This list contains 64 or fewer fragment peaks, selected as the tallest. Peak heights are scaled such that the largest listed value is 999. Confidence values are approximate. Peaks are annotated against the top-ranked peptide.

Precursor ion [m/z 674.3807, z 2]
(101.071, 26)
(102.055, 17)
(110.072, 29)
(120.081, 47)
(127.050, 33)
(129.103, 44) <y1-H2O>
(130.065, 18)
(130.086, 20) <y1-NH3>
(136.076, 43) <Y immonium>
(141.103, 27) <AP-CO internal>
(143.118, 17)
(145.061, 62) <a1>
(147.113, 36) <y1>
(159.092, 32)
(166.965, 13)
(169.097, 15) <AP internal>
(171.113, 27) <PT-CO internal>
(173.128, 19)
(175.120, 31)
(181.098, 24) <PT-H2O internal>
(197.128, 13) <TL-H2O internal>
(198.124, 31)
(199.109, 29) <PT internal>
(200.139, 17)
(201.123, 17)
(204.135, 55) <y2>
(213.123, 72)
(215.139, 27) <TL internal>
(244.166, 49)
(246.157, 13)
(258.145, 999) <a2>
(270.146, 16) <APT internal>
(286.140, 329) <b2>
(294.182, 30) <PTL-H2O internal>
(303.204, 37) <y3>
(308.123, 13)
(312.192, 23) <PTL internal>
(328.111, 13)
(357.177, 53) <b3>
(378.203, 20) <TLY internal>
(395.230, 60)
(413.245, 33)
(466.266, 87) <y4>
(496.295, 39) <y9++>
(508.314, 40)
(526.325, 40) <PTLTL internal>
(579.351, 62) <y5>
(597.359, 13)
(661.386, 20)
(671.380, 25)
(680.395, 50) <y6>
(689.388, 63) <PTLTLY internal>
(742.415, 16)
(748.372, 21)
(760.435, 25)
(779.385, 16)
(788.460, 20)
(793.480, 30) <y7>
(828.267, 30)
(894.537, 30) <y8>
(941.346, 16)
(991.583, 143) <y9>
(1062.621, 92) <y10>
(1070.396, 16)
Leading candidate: [+57.0215]-DIAPTLTLYVGK
P(correct): 65%
Runners-up: D[+57.0215]IAPTLTLYVGK (confidence 5%); something else (confidence 30%)
Neutral mass: 1346.747 Da

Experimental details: Digest: trypsin. Instrument: Q Exactive HF-X.